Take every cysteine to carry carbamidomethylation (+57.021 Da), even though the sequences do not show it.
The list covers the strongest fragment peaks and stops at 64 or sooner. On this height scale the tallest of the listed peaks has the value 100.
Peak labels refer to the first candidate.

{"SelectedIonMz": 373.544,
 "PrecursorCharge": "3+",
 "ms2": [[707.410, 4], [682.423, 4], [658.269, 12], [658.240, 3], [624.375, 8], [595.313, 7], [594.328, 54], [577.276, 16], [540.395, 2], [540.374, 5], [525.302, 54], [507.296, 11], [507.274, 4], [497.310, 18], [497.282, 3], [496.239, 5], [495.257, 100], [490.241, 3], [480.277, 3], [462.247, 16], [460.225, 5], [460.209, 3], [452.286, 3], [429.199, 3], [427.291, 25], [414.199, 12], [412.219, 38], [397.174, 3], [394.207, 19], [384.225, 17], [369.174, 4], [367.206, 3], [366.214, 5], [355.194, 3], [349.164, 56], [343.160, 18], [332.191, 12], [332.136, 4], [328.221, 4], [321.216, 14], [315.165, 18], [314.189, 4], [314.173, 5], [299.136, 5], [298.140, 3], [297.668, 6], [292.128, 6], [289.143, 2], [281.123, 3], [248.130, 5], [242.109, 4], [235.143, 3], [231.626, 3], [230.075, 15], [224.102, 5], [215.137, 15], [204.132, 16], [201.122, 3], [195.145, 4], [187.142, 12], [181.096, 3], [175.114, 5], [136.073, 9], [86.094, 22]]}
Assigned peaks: 204.132: y2+, 332.191: y3+, 495.257: y4+, 248.130: y4++, 594.328: y5+, 297.668: y5++, 707.410: y6+, 242.109: b3+, 299.136: b4+, 412.219: b5+, 525.302: b6+, 624.375: b7+, 315.165: y3-NH3+, 224.102: b3-H2O+, 281.123: b4-H2O+, 394.207: b5-H2O+, 507.296: b6-H2O+, 384.225: a5+, 497.310: a6+, 292.128: internal YQ, 86.094: imm. L/I, 136.073: imm. Y
Sequence: GPSGLLVYQGK
Probability correct: 0.99
Modified residues: none
Calculated mass: 1117.6132 Da
Residues whose order the peaks leave open: G1-S3, G10-K11

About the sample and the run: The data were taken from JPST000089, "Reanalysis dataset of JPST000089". Sample source (organism): Homo sapiens. Sample conditions: strain: TIG-120; material: dermal fibroblast cells. For digestion, trypsin was used. Tandem mass spectra were obtained on TripleTOF 5600.